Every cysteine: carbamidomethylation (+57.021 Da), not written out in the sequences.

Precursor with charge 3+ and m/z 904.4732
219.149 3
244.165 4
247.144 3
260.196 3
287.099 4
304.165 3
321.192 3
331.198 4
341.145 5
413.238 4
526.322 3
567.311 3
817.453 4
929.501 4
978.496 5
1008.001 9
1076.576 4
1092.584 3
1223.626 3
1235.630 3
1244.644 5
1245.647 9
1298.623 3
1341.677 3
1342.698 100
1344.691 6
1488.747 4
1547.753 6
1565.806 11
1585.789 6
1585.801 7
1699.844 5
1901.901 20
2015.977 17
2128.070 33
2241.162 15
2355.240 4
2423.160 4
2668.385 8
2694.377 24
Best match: [Carbamyl]-KADLLIISDNPHQMDAFKLEEIK
ID confidence: less likely, 35%
Other possibilities: none in contention
Fragment matches:
ion	m/z
y2+	260.196
y9+	1092.584
y10+	1223.626
y12+	1488.747
y13+	1585.801
y14+	1699.844
y16+	1901.901
y17++	1008.001
y18+	2128.070
y19+	2241.162
b3-NH3+	341.145
b5-NH3+	567.311
b12-H2O+	1342.698
internal ADLL	413.238

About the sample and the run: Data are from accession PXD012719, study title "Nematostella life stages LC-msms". organism=Nematostella vectensis. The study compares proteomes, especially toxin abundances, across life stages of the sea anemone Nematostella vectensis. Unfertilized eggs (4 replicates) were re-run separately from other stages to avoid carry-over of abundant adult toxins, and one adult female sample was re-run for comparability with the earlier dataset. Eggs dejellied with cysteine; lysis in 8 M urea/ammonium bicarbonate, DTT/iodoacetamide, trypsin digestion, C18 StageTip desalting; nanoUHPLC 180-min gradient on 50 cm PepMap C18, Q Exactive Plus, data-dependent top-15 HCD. Peptides were produced with trypsin as the protease. Fragment peaks have been charge-reduced to 1+ wherever their charge could be determined.